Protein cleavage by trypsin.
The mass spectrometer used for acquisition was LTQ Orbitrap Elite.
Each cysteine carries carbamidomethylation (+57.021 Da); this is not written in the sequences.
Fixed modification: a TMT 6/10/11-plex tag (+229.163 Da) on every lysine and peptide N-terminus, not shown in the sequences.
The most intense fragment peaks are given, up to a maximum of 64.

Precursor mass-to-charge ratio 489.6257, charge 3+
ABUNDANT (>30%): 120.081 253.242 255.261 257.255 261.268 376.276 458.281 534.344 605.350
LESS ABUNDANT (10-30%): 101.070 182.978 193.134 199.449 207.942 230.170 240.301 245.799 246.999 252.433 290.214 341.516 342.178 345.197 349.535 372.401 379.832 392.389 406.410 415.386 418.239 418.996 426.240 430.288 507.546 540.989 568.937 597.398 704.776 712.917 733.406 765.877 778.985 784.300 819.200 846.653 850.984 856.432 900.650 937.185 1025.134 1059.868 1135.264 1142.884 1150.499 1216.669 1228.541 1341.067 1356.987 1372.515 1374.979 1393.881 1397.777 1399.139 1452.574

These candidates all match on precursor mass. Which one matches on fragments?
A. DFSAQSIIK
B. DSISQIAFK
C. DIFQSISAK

Option C.

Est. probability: 98%
Labelled peaks:
101.070,imm Q
120.081,imm F
230.170,tag ion
345.197,b1
376.276,y1
430.288,a2
458.281,b2
534.344,y3
605.350,b3
733.406,b4